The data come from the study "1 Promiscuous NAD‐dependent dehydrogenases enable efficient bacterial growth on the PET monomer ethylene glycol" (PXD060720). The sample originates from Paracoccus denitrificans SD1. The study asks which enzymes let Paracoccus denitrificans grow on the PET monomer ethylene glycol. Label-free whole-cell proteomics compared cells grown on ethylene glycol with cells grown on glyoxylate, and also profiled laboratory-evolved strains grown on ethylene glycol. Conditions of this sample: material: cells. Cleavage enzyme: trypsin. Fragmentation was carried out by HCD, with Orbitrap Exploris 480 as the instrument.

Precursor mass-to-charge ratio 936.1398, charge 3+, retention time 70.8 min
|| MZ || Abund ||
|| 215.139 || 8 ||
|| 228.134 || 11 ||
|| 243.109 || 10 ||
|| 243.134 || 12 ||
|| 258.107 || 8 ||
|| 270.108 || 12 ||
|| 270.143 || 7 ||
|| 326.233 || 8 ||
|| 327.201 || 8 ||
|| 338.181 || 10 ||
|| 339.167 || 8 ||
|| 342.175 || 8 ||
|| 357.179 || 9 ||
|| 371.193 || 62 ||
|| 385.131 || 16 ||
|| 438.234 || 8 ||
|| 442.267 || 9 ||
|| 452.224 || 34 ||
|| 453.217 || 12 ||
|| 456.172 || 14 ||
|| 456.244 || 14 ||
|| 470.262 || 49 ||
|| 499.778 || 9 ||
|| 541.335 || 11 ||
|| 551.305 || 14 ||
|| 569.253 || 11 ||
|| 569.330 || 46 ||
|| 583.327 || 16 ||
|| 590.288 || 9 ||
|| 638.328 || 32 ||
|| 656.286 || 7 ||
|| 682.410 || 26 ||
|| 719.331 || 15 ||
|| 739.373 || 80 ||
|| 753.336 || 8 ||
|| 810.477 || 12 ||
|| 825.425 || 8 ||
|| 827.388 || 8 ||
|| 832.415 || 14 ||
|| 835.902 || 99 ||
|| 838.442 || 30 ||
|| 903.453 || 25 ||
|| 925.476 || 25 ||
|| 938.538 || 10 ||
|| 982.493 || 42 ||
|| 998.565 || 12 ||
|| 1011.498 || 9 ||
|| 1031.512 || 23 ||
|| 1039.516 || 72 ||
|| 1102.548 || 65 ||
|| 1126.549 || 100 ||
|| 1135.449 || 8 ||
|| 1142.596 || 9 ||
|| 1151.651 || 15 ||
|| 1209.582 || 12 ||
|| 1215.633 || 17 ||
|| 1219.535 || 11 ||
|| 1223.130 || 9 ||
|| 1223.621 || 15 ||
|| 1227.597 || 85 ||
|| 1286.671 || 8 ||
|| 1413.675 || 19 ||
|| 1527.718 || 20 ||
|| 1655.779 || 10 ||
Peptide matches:
1) IEQVVLQQNVQNWTSGGSVTSVNYR [very high]
PTMs: none | Formula: C121H192N36O41 | Explained intensity: 64% | From protein: Extracellular solute-binding protein, family 5 (Pden_1248, A1B1F9) | Position in protein: 508-532 | Species: Paracoccus denitrificans | Neutral mass: 2805.398 Da | Order not shown by the fragments: I1-E2, N9-V10, S21-V22, Y24-R25
Marked peaks:
mz,ion
215.14,a2
228.13,internal QV
243.11,internal QN
243.13,b2
258.11,internal EQ
327.20,internal QVV
338.18,y2
339.17,internal EQV-H2O
342.18,internal QNV
357.18,internal EQV
371.19,b3
442.27,a4
452.22,y3
456.24,internal EQVV
470.26,b4
541.34,a5
569.33,b5
638.33,y5
682.41,b6
739.37,y6
810.48,b7
838.44,y7
925.48,y8
938.54,b8
982.49,y9
1039.52,y10
1126.55,y11
1151.65,b10
1209.58,y12-H2O
1227.60,y12
1413.68,y13
1527.72,y14
1655.78,y15